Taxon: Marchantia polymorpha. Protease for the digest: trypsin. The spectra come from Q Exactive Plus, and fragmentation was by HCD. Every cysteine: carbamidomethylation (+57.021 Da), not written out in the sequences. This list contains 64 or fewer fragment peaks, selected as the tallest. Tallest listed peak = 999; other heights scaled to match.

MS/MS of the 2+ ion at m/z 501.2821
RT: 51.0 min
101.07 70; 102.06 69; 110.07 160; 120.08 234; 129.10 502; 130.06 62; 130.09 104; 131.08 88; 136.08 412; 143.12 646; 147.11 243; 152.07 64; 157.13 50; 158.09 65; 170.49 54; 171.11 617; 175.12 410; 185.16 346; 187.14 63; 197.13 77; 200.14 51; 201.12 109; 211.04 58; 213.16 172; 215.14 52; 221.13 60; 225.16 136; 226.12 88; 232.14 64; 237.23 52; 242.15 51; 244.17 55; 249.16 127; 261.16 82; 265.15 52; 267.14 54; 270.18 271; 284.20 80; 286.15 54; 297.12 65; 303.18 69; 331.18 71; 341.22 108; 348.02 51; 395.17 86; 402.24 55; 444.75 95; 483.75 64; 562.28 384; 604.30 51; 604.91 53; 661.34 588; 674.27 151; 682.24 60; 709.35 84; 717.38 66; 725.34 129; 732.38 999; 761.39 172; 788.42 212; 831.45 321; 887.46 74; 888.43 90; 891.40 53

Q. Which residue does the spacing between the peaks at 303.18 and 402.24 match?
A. A difference of 99.06 is observed; it matches valine (V), residue mass 99.07.

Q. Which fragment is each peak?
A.
* 175.12 = y1+
* 303.18 = y2+
* 402.24 = y3+
* 562.28 = y4+
* 661.34 = y5+
* 331.18 = y5++
* 732.38 = y6+
* 831.45 = y7+
* 171.11 = b2+
* 270.18 = b3+
* 341.22 = b4+
* 158.09 = y1-NH3+
* 286.15 = y2-NH3+
* 143.12 = a2+
* 185.16 = internal LV-CO
* 213.16 = internal LV
* 284.20 = internal LVA
* 101.07 = imm. Q

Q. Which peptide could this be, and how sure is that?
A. GLVAVCVQR
How sure: very strong

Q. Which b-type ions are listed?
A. b2, b3 and b4.

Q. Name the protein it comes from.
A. Transducin/WD40 repeat-like superfamily protein (Mp_6g18150, A0AAF6BT99), residues 1658 to 1666; it is shared, with other genes numbering 1.

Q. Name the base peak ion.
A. m/z 732.38, ion y6+, the last 6 residues (AVCVQR), charge 1+.